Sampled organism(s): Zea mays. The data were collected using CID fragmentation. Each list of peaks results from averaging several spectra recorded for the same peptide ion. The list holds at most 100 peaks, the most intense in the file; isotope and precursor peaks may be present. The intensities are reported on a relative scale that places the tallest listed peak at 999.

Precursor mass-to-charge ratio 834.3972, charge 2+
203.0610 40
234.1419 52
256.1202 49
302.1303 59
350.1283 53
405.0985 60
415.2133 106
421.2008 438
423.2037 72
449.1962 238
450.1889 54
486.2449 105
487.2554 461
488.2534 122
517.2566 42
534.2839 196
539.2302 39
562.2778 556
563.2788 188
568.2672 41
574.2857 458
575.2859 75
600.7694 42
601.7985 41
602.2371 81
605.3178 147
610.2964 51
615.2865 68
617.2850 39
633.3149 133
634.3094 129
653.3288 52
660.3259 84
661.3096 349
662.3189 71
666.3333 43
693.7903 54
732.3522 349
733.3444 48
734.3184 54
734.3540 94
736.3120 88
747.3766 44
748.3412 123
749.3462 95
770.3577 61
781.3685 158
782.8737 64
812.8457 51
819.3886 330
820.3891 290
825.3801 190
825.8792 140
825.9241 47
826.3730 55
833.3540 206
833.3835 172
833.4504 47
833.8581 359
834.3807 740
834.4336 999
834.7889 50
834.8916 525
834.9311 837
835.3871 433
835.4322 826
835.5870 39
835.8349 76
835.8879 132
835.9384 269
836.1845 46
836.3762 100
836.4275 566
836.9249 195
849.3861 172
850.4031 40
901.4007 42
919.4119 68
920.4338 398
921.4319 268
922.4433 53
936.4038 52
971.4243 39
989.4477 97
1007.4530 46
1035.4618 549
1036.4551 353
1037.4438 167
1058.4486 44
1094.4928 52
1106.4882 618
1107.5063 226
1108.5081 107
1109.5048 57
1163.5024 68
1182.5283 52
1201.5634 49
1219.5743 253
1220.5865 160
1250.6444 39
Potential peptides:
1. FSDVLADTSASSPSQR (confidence 0.99)
Formula: C69H110N20O28; Calculated mass: 1666.7798 Da; Explained intensity: 60%; Residues whose order the peaks leave open: F1-D3, P13-R16
Annotation:
ion	m/z
y4	487.2554
y5	574.2857
y6	661.3096
y7	732.3522
y8	819.3886
y9	920.4338
y10	1035.4618
y11	1106.4882
y12	1219.5743
y12++	610.2964
b3	350.1283
b4	449.1962
b5	562.2778
b6	633.3149
b7	748.3412
b8	849.3861
b10	1007.4530
b11	1094.4928
y12-H2O	1201.5634
b10-H2O	989.4477
b12-H2O	1163.5024
a4	421.2008
a5	534.2839
a6	605.3178
p-H2O++	825.3801
p++	834.3807
internal SD	203.0610
internal SDV	302.1303
internal SDVL	415.2133
y4 M+1	488.2534
b5 M+1	563.2788
y5 M+1	575.2859
y6 M+1	662.3189
y7 M+1	733.3444
b7 M+1	749.3462
y8 M+1	820.3891
p-H2O++ M+1	825.8792
p-H2O++ M+2	826.3730
p++ M+1	834.8916
p++ M+2	835.3871
b8 M+1	850.4031
y9 M+1	921.4319
y9 M+2	922.4433
y10 M+1	1036.4551
y10 M+2	1037.4438
y11 M+1	1107.5063
y11 M+2	1108.5081
y11 M+3	1109.5048
y12 M+1	1220.5865